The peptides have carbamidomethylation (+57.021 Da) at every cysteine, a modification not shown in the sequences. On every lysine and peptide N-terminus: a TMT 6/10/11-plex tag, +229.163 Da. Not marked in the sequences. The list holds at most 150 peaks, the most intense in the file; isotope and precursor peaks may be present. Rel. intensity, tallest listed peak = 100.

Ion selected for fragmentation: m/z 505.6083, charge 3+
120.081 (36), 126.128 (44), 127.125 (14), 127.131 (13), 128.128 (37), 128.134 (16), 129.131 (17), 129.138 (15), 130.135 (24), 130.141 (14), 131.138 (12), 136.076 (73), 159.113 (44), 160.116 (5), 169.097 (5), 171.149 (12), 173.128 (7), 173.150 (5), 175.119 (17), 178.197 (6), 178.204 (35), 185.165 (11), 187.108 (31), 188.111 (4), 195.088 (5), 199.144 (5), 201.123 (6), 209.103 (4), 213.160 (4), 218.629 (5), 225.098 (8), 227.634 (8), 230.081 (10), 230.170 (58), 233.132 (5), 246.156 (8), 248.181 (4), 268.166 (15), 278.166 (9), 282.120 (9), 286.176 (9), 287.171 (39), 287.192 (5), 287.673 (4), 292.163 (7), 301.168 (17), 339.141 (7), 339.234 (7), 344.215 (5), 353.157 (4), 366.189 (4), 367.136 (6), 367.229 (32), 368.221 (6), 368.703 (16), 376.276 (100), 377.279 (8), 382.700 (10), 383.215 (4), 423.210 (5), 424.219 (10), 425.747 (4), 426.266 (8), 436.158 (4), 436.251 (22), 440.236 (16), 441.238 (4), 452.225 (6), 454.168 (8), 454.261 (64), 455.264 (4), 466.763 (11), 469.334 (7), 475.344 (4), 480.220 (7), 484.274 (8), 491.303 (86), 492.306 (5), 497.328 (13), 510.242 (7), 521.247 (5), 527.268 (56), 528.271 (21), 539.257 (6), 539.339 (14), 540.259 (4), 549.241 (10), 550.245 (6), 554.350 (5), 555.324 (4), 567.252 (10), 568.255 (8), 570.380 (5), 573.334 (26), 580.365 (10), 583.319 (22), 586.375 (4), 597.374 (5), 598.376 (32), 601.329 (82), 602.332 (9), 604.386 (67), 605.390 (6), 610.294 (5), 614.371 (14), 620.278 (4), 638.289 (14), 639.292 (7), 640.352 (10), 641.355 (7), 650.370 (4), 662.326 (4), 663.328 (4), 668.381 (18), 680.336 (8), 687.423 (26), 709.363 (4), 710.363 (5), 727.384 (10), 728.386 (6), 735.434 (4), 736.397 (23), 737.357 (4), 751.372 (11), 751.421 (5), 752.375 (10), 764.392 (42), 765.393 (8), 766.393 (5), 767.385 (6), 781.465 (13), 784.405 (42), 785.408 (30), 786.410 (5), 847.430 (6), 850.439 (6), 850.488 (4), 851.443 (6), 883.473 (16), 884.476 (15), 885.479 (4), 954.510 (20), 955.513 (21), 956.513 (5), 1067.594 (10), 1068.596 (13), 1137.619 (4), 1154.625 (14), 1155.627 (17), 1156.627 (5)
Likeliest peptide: HSFYM[+15.9949]LDK
ID confidence: almost certain
Close rivals: none in contention
PTMs: oxidation on M5 | Chemical formula: C64[13C]8H109N13[15N]2O18S | Calculated monoisotopic mass: 1513.8005 Da | Error: +1.7 ppm | Matched intensity: 51% | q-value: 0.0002 | Source protein: Integrin alpha-1 (Itga1, Q3V3R4) | Location: 758-765 | Taxon: Mus musculus | Order taken from the database: none
Assignments: 120.081 (imm F); 126.128 (reporter); 127.125 (reporter); 127.131 (reporter); 128.128 (reporter); 128.134 (reporter); 129.131 (reporter); 129.138 (reporter); 130.135 (reporter); 130.141 (reporter); 131.138 (reporter); 136.076 (imm Y); 218.629 (b2-H2O^2+); 227.634 (b2^2+); 230.170 (tag ion); 246.156 (y2^2+); 292.163 (b3-H2O^2+); 301.168 (b3^2+); 339.234 (a1); 367.229 (b1); 376.276 (y1); 377.279 (y1 isotope); 382.700 (b4^2+); 426.266 (a2); 436.251 (b2-H2O); 454.261 (b2); 455.264 (b2 isotope); 484.274 (parent-CH4SO^3+); 491.303 (y2); 492.306 (y2 isotope); 573.334 (a3); 583.319 (b3-H2O); 586.375 (y3-H2O); 601.329 (b3); 602.332 (b3 isotope); 604.386 (y3); 605.390 (y3 isotope); 687.423 (y4-CH4SO); 736.397 (a4); 751.421 (y4); 764.392 (b4); 765.393 (b4 isotope); 766.393 (b4 2nd isotope); 847.430 (b5-CH4SO); 850.488 (y5-CH4SO)

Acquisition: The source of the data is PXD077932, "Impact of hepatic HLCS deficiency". The sample derives from Mus musculus. Liver lysed in 8 M urea/TEAB, digested with LysC and trypsin, TMT 10-plex labelled, basic pH reverse-phase fractionation into 24 fractions, each run 2 h on Easy nLC 1200 with Orbitrap Fusion Lumos, HCD MS2. Sample details: run type: fraction series; material: liver; genotype: Hlcs floxed; time: 24 h fasted; tmt mix: eGFP-injected control and iCre-injected Hlcs liver knockout; fraction: 7. The peptides come from proteins digested with trypsin. The peptide ions were fragmented by HCD; the mass spectrometer was Orbitrap Fusion Lumos.